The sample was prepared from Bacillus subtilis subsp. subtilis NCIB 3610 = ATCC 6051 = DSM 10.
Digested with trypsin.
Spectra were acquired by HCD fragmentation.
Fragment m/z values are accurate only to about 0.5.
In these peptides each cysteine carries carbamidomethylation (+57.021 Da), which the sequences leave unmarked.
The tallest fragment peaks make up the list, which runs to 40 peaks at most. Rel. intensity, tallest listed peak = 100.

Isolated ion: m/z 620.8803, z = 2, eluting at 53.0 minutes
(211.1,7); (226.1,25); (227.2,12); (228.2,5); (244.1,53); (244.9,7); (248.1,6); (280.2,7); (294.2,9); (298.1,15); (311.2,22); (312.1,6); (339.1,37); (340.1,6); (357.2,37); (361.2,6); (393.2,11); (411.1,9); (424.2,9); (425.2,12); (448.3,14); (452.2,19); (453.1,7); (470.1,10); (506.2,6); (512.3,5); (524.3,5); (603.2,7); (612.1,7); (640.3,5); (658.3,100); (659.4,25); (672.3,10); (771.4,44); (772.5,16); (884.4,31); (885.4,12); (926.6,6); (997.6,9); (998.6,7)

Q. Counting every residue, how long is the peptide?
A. 11 residues in total.

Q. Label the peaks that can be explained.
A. 248.1 = y2 +TK; 361.2 = y3 +I; 448.3 = y4 +S; 658.3 = y6 +PL; 771.4 = y7 +L; 884.4 = y8 +L; 997.6 = y9 +I; 244.1 = b2 +EN; 357.2 = b3 +I; 470.1 = b4 +L; 640.3 = y6-H2O; 226.1 = b2-H2O; 339.1 = b3-H2O; 452.2 = b4-H2O; 659.4 = y6 isotope; 772.5 = y7 isotope; 885.4 = y8 isotope; 998.6 = y9 isotope

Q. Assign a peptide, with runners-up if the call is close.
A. ENILLPLSITK - confident, 99%

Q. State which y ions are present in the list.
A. y2, y3, y4, y6, y7, y8 and y9.